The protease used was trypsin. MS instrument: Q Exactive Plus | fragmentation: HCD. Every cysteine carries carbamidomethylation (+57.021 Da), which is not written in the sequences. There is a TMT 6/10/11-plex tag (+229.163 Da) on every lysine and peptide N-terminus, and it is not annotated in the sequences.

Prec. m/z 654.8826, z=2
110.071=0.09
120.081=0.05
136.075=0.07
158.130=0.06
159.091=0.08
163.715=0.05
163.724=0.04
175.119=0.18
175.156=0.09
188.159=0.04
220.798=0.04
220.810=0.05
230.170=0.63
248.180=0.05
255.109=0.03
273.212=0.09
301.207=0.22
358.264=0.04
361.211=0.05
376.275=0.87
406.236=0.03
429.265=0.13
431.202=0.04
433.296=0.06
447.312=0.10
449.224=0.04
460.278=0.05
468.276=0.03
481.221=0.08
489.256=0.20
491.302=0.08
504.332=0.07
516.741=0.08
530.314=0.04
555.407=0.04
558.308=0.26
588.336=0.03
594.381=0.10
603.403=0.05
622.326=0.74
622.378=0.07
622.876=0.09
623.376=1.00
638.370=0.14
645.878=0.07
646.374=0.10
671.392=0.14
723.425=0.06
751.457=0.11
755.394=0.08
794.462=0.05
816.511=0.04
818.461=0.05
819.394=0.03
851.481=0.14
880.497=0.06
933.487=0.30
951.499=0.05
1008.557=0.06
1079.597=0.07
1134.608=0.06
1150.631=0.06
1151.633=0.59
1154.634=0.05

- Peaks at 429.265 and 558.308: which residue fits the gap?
  It works out to 129.043, which fits glutamate (E) (residue mass 129.043).

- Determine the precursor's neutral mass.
  In daltons, 1307.751, from (m/z − 1.00728) × 2.

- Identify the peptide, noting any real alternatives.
  AQEIFDK
Estimated confidence: confident

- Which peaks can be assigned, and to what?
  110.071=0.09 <?>
120.081=0.05 <imm. F>
136.075=0.07 <?>
158.130=0.06 <?>
159.091=0.08 <?>
163.715=0.05 <?>
163.724=0.04 <?>
175.119=0.18 <?>
175.156=0.09 <?>
188.159=0.04 <?>
220.798=0.04 <?>
220.810=0.05 <?>
230.170=0.63 <whole tag>
248.180=0.05 <?>
255.109=0.03 <?>
273.212=0.09 <a(1)>
301.207=0.22 <b(1)>
358.264=0.04 <y(1)-H2O>
361.211=0.05 <?>
376.275=0.87 <y(1)>
406.236=0.03 <?>
429.265=0.13 <b(2)>
431.202=0.04 <?>
433.296=0.06 <?>
447.312=0.10 <?>
449.224=0.04 <?>
460.278=0.05 <?>
468.276=0.03 <?>
481.221=0.08 <?>
489.256=0.20 <?>
491.302=0.08 <y(2)>
504.332=0.07 <?>
516.741=0.08 <?>
530.314=0.04 <a(3)>
555.407=0.04 <?>
558.308=0.26 <b(3)>
588.336=0.03 <?>
594.381=0.10 <?>
603.403=0.05 <?>
622.326=0.74 <?>
622.378=0.07 <?>
622.876=0.09 <?>
623.376=1.00 <?>
638.370=0.14 <y(3)>
645.878=0.07 <precursor-H2O++>
646.374=0.10 <precursor-NH3++>
671.392=0.14 <b(4)>
723.425=0.06 <?>
751.457=0.11 <y(4)>
755.394=0.08 <?>
794.462=0.05 <?>
816.511=0.04 <?>
818.461=0.05 <b(5)>
819.394=0.03 <?>
851.481=0.14 <?>
880.497=0.06 <y(5)>
933.487=0.30 <b(6)>
951.499=0.05 <?>
1008.557=0.06 <y(6)>
1079.597=0.07 <?>
1134.608=0.06 <?>
1150.631=0.06 <?>
1151.633=0.59 <?>
1154.634=0.05 <?>

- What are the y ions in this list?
  y1, y2, y3, y4, y5 and y6.